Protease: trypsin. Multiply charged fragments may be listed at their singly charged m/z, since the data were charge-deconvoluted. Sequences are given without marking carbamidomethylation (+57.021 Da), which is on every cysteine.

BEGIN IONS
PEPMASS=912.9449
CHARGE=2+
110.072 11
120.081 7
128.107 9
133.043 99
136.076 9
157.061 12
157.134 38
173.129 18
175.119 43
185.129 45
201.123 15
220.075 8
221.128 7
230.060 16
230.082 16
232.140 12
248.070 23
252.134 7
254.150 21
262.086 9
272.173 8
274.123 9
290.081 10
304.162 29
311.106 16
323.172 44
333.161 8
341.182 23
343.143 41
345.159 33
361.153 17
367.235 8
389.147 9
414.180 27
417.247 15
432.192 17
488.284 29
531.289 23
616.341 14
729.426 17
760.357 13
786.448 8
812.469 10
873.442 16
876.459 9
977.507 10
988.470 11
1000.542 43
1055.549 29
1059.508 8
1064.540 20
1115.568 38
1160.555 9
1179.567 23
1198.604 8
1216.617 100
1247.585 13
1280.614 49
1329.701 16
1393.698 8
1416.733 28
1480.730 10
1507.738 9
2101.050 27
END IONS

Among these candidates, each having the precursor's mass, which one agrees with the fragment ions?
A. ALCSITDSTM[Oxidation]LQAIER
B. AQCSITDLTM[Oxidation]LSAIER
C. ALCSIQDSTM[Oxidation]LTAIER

ALCSITDSTM[Oxidation]LQAIER (A).

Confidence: firm, 99%
Peak annotations:
1216.62 → y11-64
133.04 → immonium C(cam)
1280.61 → y11
185.13 → b2
175.12 → y1
1000.54 → y9-64
343.14 → LCS-18 internal
157.13 → a2
1115.57 → y10-64
345.16 → b3
488.28 → y4
304.16 → y2
1416.73 → y13-64
414.18 → b4-18
1179.57 → y10
1064.54 → y9
432.19 → b4
729.43 → y6
361.15 → LCS internal
1329.70 → y12-64
417.25 → y3
616.34 → y5
977.51 → y8
1480.73 → y13
876.46 → y7
1393.70 → y12